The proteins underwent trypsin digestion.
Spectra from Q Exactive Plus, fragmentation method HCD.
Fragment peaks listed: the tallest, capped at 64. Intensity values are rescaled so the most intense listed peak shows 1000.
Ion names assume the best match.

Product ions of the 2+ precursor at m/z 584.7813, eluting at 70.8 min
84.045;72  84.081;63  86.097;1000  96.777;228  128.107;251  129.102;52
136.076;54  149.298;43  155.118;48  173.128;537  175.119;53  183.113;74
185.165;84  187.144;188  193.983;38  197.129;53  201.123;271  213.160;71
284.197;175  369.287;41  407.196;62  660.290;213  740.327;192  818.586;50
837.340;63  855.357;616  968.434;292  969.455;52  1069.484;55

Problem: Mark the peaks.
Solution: y3 +MEK = 407.196, y6 +GFE = 740.327, y7 +N[+0.9840] = 855.357, y8 +I = 968.434, y9 +T = 1069.484, b2 +VT = 201.123, y1-H2O = 129.102, y7-H2O = 837.340, b2-H2O = 183.113, a2 = 173.128, immonium E-H2O = 84.045, immonium K-NH3 = 84.081, immonium L/I = 86.097

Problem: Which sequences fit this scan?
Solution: VTIN[+0.9840]GFEMEK
ID confidence: 99%
Not ruled out: nothing close

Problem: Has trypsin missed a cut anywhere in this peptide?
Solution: None present.

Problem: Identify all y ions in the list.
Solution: y3, y6, y7, y8 and y9.

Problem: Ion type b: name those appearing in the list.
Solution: b2.